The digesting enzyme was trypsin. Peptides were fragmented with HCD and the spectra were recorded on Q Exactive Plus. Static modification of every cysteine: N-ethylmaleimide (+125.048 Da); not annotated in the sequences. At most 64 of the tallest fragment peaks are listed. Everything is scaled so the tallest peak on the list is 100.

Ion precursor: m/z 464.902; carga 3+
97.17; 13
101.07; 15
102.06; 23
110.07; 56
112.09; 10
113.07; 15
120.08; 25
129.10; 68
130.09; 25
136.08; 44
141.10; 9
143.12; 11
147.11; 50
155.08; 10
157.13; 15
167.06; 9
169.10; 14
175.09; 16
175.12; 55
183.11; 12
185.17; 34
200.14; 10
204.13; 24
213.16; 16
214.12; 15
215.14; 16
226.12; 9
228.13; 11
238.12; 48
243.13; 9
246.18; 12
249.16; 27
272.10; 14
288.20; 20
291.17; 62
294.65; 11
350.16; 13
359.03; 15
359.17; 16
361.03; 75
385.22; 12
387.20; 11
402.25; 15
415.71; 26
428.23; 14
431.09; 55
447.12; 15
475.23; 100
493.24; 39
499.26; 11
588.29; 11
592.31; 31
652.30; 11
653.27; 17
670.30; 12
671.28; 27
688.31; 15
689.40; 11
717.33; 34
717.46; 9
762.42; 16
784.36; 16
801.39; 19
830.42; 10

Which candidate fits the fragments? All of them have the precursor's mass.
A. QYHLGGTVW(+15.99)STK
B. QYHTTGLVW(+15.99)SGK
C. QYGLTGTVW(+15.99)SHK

Pick B, QYHTTGLVW(+15.99)SGK.

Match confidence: 90%
Assignments: {"a1": 101.07, "Imm-H": 110.07, "y1-H2O": 129.10, "y1-NH3": 130.09, "Imm-Y": 136.08, "y1": 147.11, "internal-LV-CO": 185.17, "y2": 204.13, "internal-LV": 213.16, "y4-H2O²⁺": 238.12, "y3": 291.17, "y4-H2O": 475.23, "y4": 493.24, "y5": 592.31, "b6-H2O": 670.30, "b6-NH3": 671.28, "b6": 688.31, "y7": 762.42, "b7-NH3": 784.36, "b7": 801.39}